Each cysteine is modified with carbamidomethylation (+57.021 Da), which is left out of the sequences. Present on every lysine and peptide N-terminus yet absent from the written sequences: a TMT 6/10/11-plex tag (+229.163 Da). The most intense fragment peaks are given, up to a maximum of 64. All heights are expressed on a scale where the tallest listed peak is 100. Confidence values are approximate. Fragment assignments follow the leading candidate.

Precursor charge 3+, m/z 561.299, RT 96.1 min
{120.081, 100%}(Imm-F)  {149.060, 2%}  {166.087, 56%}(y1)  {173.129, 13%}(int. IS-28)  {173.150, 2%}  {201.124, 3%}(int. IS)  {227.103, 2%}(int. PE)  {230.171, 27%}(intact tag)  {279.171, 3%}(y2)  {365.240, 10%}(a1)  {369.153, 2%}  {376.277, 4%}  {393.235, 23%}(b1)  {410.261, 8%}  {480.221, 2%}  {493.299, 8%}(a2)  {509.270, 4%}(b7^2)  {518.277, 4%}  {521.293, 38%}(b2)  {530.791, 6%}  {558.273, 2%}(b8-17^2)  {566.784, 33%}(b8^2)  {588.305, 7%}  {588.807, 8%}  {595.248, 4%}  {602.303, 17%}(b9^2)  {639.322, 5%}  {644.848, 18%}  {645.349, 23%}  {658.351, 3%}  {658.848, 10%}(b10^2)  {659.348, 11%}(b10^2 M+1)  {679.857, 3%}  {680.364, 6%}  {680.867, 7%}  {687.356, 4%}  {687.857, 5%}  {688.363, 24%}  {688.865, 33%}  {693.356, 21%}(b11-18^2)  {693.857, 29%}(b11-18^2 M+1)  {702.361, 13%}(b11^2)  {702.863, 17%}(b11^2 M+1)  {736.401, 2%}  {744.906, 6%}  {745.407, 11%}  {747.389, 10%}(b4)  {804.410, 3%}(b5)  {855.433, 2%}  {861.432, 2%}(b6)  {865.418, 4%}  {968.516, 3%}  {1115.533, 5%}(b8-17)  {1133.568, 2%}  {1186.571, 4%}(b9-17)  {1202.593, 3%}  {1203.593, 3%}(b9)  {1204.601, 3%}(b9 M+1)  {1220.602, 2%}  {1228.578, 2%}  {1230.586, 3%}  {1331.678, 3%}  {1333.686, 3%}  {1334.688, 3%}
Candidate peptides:
#1 YQPEGGRDAISIF 99%
Mods: only the fixed ones | Elemental formula: C73[13C]4H117N18[15N]O23 | Intensity explained: 67% | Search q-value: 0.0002 | Protein: Myelin protein P0 (Mpz, P27573) | Residues: 68-80 | Precursor neutral mass: 1680.875 Da | Order taken from the database: P3-E4

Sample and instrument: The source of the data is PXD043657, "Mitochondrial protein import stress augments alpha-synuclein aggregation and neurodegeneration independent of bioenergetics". Sample origin: Mus musculus. Conditions of this sample: material: spinal cord, Triton X-100 insoluble fraction; extract: 0.5% Triton X-100 insoluble fraction. The digest was prepared with trypsin. Spectra were acquired on Orbitrap Fusion Lumos.